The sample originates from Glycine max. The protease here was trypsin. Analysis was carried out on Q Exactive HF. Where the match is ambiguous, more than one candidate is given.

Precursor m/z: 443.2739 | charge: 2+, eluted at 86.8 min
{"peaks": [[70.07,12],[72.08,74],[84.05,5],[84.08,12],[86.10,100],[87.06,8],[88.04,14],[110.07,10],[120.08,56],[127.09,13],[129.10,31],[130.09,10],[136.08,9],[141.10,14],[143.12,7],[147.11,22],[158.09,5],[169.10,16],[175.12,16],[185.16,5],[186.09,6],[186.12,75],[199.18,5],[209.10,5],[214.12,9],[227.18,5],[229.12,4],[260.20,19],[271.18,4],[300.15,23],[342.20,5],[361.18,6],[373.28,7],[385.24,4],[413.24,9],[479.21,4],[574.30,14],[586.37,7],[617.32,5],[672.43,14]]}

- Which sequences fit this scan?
  NVADIILK
Chance of being right: 95%
Alternative assignments: n/a

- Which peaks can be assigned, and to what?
  86.10 [imm. L/I], 186.12 [a2+], 72.08 [imm. V], 129.10 [y1-H2O+], 300.15 [internal ADI], 147.11 [y1+], 260.20 [y2+], 88.04 [imm. D], 672.43 [y6+], 84.08 [imm. K-NH3], 130.09 [y1-NH3+], 413.24 [internal ADII], 214.12 [b2+], 87.06 [a1+], 373.28 [y3+], 342.20 [internal DII], 199.18 [internal II-CO], 227.18 [internal II], 229.12 [internal DI]